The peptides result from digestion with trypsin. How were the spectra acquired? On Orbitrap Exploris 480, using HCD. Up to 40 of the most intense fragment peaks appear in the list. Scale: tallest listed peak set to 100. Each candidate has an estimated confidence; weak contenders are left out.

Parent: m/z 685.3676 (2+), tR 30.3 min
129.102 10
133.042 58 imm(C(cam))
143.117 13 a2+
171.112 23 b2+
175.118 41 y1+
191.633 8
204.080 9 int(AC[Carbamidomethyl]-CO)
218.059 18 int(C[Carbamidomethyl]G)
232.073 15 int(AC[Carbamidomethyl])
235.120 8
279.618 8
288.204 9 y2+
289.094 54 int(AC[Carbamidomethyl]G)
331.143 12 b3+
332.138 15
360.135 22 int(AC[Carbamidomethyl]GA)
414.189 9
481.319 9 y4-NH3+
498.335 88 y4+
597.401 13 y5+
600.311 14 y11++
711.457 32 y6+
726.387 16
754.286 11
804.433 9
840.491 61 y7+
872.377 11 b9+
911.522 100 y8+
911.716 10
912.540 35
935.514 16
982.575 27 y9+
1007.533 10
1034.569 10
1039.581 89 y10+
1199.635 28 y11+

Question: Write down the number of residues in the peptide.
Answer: 13 residues long.

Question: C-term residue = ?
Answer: Arginine [R].

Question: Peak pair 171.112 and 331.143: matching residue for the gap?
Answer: The difference is 160.031, which corresponds to cysteine (C) with carbamidomethylation, residue mass 160.031.

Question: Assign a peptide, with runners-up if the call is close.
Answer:
1) VAC[Carbamidomethyl]GAAENVPLIR | high, 99%

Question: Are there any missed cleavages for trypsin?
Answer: No missed cleavages.

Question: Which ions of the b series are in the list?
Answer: b2, b3 and b9.

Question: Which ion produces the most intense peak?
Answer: At m/z 911.522 the ion is y8+, which denotes the last 8 residues (AENVPLIR), charge 1+.